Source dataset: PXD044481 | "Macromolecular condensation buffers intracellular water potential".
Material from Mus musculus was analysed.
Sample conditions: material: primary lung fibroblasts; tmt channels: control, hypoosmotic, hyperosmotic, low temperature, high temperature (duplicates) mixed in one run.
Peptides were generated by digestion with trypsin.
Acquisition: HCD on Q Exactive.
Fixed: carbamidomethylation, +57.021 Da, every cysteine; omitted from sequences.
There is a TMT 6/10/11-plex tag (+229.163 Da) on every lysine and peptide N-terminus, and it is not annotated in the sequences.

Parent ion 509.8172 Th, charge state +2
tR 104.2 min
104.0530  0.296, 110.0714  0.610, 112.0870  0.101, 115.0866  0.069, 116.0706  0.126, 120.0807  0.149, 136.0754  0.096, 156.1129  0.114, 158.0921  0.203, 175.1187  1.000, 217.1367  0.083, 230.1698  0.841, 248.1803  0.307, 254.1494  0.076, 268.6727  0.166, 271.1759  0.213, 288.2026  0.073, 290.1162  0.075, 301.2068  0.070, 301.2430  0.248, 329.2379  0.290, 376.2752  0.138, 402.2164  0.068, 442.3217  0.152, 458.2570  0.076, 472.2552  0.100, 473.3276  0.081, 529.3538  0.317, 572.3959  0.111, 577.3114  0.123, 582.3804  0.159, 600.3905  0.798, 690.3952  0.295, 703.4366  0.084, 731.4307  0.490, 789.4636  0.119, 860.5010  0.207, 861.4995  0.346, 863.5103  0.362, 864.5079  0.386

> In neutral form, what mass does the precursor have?
It comes to 1017.620 Da, via (m/z − 1.00728) × 2.

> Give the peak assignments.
{"immonium M": 104.0530, "immonium R-NH3": 112.0870, "y1-NH3": 158.0921, "y1": 175.1187, "whole tag": 230.1698, "y2-NH3": 271.1759, "y2": 288.2026, "internal-SAM": 290.1162, "a1": 301.2430, "b1": 329.2379, "y3-NH3": 402.2164, "b2": 442.3217, "b3": 529.3538, "a4": 572.3959, "y5": 577.3114, "b4-H2O": 582.3804, "b4": 600.3905, "y6": 690.3952, "a5": 703.4366, "b5": 731.4307}

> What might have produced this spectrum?
1. VLSAMIR (99%)

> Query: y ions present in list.
y1, y2, y5 and y6.

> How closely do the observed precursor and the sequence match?
Computed m/z 509.8177, giving -0.9 ppm error.

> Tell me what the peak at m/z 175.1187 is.
mz=175.1187; ion=y1; description=the last residue (R), charge 1+